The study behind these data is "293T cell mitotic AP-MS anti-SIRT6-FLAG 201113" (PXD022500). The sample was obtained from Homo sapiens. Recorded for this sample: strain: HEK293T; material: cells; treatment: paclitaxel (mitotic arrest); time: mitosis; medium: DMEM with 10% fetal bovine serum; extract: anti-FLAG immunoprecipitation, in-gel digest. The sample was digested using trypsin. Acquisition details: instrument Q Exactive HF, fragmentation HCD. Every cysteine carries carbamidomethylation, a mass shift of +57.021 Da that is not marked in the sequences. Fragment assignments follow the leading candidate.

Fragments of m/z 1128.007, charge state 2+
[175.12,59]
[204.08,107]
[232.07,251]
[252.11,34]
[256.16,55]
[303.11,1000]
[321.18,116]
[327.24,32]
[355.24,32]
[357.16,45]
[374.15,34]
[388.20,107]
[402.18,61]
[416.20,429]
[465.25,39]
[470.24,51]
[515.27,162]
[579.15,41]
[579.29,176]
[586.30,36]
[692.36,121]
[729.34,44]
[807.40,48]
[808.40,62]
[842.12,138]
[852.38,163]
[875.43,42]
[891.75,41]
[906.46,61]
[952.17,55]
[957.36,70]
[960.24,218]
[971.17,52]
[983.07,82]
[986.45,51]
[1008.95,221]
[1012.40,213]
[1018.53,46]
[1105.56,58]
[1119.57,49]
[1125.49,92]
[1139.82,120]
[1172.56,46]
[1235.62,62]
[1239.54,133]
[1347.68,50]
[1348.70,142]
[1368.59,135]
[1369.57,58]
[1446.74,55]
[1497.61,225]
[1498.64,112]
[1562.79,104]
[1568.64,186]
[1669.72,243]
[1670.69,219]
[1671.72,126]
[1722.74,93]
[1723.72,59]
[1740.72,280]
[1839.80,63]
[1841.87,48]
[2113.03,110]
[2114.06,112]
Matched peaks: y3+ +SSK 321.18, y7+ 852.38, y8+ +C 1012.40, y9+ +L 1125.49, y10+ +N 1239.54, y11+ +E 1368.59, y12+ +E 1497.61, y13+ +A 1568.64, y14+ +T 1669.72, y15+ +A 1740.72, y16+ +V 1839.80, b2+ +CA 232.07, b3+ +A 303.11, b4+ +L 416.20, b5+ +V 515.27, b6+ +A 586.30, y15-H2O+ 1722.74, y15-NH3+ 1723.72, a2+ 204.08, a4+ 388.20, internal AAL 256.16, internal AALV 355.24, internal CCEE 579.15
ID: CAALVATAEENLCCEELSSK
Match confidence: 0.99
Could also be: none close
Elemental formula: C90H151N25O36S3
Theoretical neutral mass: 2253.9916 Da
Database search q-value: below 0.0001
Taxon: Homo sapiens